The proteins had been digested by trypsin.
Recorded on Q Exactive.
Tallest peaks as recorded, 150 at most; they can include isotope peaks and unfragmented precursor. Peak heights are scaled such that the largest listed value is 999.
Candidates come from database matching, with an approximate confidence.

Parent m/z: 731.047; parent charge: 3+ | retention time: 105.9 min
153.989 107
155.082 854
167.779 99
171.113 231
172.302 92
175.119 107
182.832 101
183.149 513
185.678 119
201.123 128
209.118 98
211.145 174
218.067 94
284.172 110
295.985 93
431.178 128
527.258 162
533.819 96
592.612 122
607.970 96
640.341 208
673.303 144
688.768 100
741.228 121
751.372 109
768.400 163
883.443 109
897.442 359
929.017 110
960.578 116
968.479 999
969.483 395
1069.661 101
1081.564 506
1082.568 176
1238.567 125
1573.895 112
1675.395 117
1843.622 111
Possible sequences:
- GLGPISDDLEIIAEQLNEHK - 0.90
Mods: none; Molecular formula: C95H155N25O34; Monoisotopic mass: 2190.1168 Da; Explained intensity: 43%; Bond coverage: 7 of 19; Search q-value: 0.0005; Neutral mass: 2190.119 Da; Order not fixed by the main ion series: G1-L2, G3-I11, Q15-L16, N17-E18, H19-K20
Ion assignments: {"171.113": "b2", "284.172": "y2", "431.178": "int. ISDD", "527.258": "y4", "751.372": "y6-NH3", "768.400": "y6", "897.442": "y7", "968.479": "y8", "969.483": "y8 13C", "1081.564": "y9", "1082.568": "y9 13C"}